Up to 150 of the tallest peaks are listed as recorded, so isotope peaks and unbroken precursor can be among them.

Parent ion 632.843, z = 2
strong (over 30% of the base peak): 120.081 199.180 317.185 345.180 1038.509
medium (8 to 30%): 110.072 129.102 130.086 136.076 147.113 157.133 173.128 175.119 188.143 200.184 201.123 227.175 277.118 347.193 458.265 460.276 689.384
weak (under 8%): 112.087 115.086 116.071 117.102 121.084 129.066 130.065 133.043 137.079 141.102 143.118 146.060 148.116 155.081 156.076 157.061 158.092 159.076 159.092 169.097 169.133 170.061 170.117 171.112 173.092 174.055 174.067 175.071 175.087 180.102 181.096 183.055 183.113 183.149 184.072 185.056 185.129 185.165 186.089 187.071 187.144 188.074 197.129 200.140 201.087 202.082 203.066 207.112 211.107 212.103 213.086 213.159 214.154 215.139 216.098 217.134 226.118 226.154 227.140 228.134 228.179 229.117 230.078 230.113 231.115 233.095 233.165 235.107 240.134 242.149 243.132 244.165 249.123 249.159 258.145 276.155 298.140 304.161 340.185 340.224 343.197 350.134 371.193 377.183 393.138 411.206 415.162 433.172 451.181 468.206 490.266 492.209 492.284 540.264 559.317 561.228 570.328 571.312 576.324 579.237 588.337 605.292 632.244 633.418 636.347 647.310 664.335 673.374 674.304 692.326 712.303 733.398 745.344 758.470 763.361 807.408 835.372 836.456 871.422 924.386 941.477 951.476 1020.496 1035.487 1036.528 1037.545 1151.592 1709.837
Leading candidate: LISDFTQLAEK (prob. 0.99)
Mods: none; Formula: C57H93N13O19; Calculated monoisotopic mass: 1263.6711 Da; Share of listed intensity explained: 42%; Bond coverage: 10 of 10; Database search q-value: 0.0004; Residues whose order the peaks leave open: none
Ions assigned: 120.081 = immonium F | 121.084 = immonium F isotope | 129.102 = y1-H2O | 130.086 = y1-NH3 | 147.113 = y1 | 148.116 = y1 isotope | 199.180 = a2 | 200.184 = a2 isotope | 227.175 = b2 | 228.179 = b2 isotope | 258.145 = y2-H2O | 276.155 = y2 | 343.197 = int. TQL | 347.193 = y3 | 350.134 = int. SDF | 377.183 = int. FTQ | 451.181 = int. SDFT | 460.276 = y4 | 490.266 = int. FTQL | 492.209 = int. DFTQ | 570.328 = y5-H2O | 571.312 = y5-NH3 | 588.337 = y5 | 689.384 = y6 | 836.456 = y7 | 951.476 = y8 | 1020.496 = y9-H2O | 1038.509 = y9 | 1151.592 = y10

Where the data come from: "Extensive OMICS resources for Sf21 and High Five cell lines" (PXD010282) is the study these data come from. Organisms in this study: Spodoptera frugiperda and Trichoplusia ni. Sample conditions: strain: Sf21; material: cells; extract: tryptic peptides, high pH reversed-phase prefractionated; method: MaxQuant Andromeda peak list, HCD FTMS. The proteins underwent trypsin digestion. Charge deconvolution was applied to those fragments whose charge was readable.